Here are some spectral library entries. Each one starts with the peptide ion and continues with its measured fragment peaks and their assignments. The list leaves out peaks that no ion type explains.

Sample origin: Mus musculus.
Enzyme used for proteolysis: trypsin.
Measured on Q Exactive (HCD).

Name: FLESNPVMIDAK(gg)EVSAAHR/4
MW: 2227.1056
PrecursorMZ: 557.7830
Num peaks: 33
169.133 34 int(PV-CO)
175.118 39 y1
197.128 10 int(PV)
201.123 13 int(ID-CO)
215.139 7 int(LE-CO)
217.137 45 int(MI-CO)
229.117 10 int(ID)
233.164 97 a2
243.133 6 int(LE)
245.132 7 int(MI)
258.145 7 int(VSA)
261.159 44 b2
271.143 7 y5^2+
312.177 24 y2
360.158 12 int(MID)
383.214 24 y3
390.201 13 b3
429.208 8 int(DAK(gg))
454.251 28 y4
506.270 12 y8^2+
541.283 89 y5
573.266 25 b5-H2O
591.276 67 b5
599.306 48 y10^2+
640.350 53 y6
655.846 38 y11^2+
688.328 14 b6
721.359 100 y12^2+
769.394 87 y7
819.432 21 y14^2+
1011.533 24 y8
1082.565 13 y9
1197.596 39 y10
Confidence: 99%

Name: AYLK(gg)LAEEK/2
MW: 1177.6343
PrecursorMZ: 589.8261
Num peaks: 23
84.045 5 immonium E-H2O
84.081 81 immonium K-NH3
86.097 80 immonium L/I
102.055 4 immonium E
129.102 19 y1-H2O
130.086 12 y1-NH3
136.075 57 immonium Y
147.112 18 y1
207.113 100 a2
235.107 54 b2
258.145 15 y2-H2O
276.155 24 y2
348.191 4 b3
356.230 9 int(LK(gg))
387.186 12 y3-H2O
405.201 7 y3
427.266 4 int(K(gg)LA)
472.775 24 y7^2+
476.237 28 y4
554.301 4 y8^2+
556.310 9 int(K(gg)LAE)
831.456 54 y6
944.543 51 y7
Confidence: 99%

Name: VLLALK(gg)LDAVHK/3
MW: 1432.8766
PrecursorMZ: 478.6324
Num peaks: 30
110.071 32 immonium H
129.102 19 y1-H2O
130.086 9 y1-NH3
147.112 18 y1
157.133 20 int(LA-CO)
185.129 25 int(LA)
185.165 100 a2
199.181 13 int(LL-CO)
213.159 44 b2
227.175 9 int(LL)
266.161 13 y2-H2O
284.171 27 y2
298.212 12 int(LLA)
356.228 8 int(LK(gg))
383.238 5 y3
427.266 9 int(ALK(gg))
453.758 3 y7-H2O^2+
454.278 13 y4
462.766 18 y7^2+
519.307 34 y8^2+
540.350 8 int(LALK(gg))
554.827 26 y9^2+
569.302 22 y5
611.371 27 y10^2+
664.375 5 y6-H2O
667.903 5 y11^2+
682.387 37 y6
924.527 21 y7
1037.608 13 y8
1108.652 8 y9
Confidence: 99%

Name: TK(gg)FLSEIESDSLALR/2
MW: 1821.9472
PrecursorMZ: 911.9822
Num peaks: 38
175.119 10 y1
233.164 1 int(FL-CO)
261.159 2 int(FL)
288.203 5 y2
326.181 4 b2-H2O
344.193 36 b2
359.240 7 y3
390.214 6 int(K(gg)F)
472.321 1 y4
473.249 4 b3-H2O
491.260 38 b3
503.298 10 int(K(gg)FL)
559.357 22 y5
576.349 2 a4
586.335 6 b4-H2O
604.345 15 b4
674.376 5 y6
691.376 6 b5
761.415 20 y7
792.419 1 a6
802.409 4 b6-H2O
820.421 10 b6
861.452 2 y14^2+
861.959 2 y14^2+ isotope
872.451 2 y8-H2O
890.457 39 y8
902.976 5 p-H2O^2+
915.484 2 b7-H2O
933.504 6 b7
1003.541 34 y9
1114.581 1 y10-H2O
1132.582 26 y10
1201.608 5 y11-H2O
1219.617 83 y11
1314.681 2 y12-H2O
1332.703 52 y12
1461.759 4 y13-H2O
1479.768 100 y13
Confidence: 99%

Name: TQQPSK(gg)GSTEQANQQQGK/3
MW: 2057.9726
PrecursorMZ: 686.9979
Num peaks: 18
204.134 27 y2
212.102 8 b2-H2O
230.113 100 b2
257.124 9 int(QQ)
332.193 9 y3
340.161 9 b3-H2O
358.173 30 b3
460.252 8 y4
702.350 44 y6
773.393 48 y7
802.889 10 y14^2+
803.392 11 y14^2+ isotope
842.407 13 y15-H2O^2+
842.894 29 y15-NH3^2+
851.411 94 y15^2+
901.446 12 y8
906.435 39 y16-H2O^2+
1275.594 13 y12
Confidence: 99%